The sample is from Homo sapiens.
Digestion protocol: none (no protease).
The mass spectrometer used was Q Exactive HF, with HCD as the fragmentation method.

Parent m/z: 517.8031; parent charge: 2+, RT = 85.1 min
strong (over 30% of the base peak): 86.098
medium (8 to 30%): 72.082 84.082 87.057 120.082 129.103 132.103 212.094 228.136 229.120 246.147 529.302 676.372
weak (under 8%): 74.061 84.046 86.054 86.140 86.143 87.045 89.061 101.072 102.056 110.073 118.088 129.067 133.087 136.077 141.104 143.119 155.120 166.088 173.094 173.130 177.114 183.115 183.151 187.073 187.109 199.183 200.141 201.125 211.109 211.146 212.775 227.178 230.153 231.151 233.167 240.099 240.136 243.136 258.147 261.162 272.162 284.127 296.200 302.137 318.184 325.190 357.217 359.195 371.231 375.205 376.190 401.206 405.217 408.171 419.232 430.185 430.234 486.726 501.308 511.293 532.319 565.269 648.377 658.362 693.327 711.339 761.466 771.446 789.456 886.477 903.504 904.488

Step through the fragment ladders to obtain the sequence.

The precursor has m/z 517.8031 and charge 2+, which gives a neutral mass of 1033.592 Da.

From a start of one proton (1.007), the b ions read from the N-terminal end:
b2 258.147: +257.140 = a gap that could be E + K, or R + T
b3 359.195: +101.048 = T
b4 430.234: +71.039 = A
b5 529.302: +99.068 = V
b6 676.372: +147.070 = F
b7 789.456: +113.084 = L/I
b8 903.504: +114.048 = N
The gap from the last b ion to the whole peptide (MH+, less water) is 113.08, which corresponds to L/I

Together the steps give (257.140 Da)TAVFLNL, with each open stretch written as its mass. Leu and Ile weigh the same, so both are written L.

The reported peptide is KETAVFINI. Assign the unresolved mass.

The gap of 257.140 is KE, calculated 257.138.
The whole peptide comes to 1033.581 Da, against 1033.592 measured.

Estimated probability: 99%
Labelled peaks:
m/z 132.103: y1 +I
m/z 246.147: y2 +N
m/z 258.147: b2 +KE
m/z 359.195: b3 +T
m/z 430.234: b4 +A
m/z 529.302: b5 +V
m/z 676.372: b6 +F
m/z 789.456: b7 +I
m/z 903.504: b8 +N
m/z 228.136: y2-H2O
m/z 229.120: y2-NH3
m/z 240.136: b2-H2O
m/z 511.293: b5-H2O
m/z 658.362: b6-H2O
m/z 771.446: b7-H2O
m/z 886.477: b8-NH3
m/z 230.153: a2
m/z 501.308: a5
m/z 648.377: a6
m/z 761.466: a7
m/z 173.094: internal TA
m/z 233.167: internal FI-CO
m/z 261.162: internal FI
m/z 272.162: internal TAV
m/z 284.127: internal ETA-H2O
m/z 302.137: internal ETA
m/z 318.184: internal AVF
m/z 375.205: internal FIN
m/z 401.206: internal ETAV
m/z 419.232: internal TAVF
m/z 72.082: Imm-V
m/z 74.061: Imm-T
m/z 84.046: Imm-E-H2O
m/z 84.082: Imm-K-NH3
m/z 86.098: Imm-L/I
m/z 87.057: Imm-N
m/z 102.056: Imm-E
m/z 120.082: Imm-F